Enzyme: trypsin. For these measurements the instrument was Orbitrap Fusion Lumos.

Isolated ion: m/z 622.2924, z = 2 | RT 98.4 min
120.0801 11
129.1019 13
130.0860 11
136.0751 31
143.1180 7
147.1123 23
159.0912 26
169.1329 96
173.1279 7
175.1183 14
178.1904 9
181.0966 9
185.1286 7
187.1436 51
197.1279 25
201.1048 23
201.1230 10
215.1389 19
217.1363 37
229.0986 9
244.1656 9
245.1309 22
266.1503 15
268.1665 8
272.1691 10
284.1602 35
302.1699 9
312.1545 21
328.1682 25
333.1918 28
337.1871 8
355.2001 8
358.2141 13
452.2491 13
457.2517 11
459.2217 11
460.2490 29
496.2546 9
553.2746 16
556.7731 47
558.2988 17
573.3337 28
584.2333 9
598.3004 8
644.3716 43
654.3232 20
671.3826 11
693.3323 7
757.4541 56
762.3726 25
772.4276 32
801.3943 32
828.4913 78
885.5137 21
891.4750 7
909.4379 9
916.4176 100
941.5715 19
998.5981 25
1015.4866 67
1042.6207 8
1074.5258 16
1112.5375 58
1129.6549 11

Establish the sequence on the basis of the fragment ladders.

Precursor (2+) at m/z 622.2924: neutral mass 1242.570 Da.

y-ion ladder, read starting at the C-terminus, from H2O plus a proton (19.018):
y1 147.1123: +128.0945 = K
y2 333.1918: +186.0795 = W
y3 496.2546: +163.0628 = Y
y4 553.2746: +57.0200 = G
y5 654.3232: +101.0486 = T
y6 801.3943: +147.0711 = F
y7 916.4176: +115.0233 = D
y8 1015.4866: +99.0690 = V
y9 1112.5375: +97.0509 = P
Difference between MH+ and the last y ion: 131.04 = M

We read the b series from the N-terminus, starting from a proton (1.007):
b2 229.0986: +228.0913 = a gap (could be D + L/I, or E + V, or M + P, or N + N, in either order)
b3 328.1682: +99.0696 = V

Matched to MPVDFTGYWK, 1242.574 Da calc.

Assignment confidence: 0.99
Peak annotations:
120.08 Imm-F
129.10 y1-H2O
130.09 y1-NH3
136.08 Imm-Y
147.11 y1
159.09 Imm-W
201.10 a2
229.10 b2
312.15 int PVD
328.17 b3
333.19 y2
459.22 int PVDF
496.25 y3
553.27 y4
556.77 y9^2
654.32 y5
801.39 y6
916.42 y7
1015.49 y8
1112.54 y9
Another precursor seems to contribute: LSTIALALGVER (2+, m/z 621.87): y1 175.12, b2 201.12, b3 302.17, y4 460.25, y5 573.33, y6 644.37, y7 757.45, y8 828.49, y9 941.57, y10 1042.62, y11 1129.65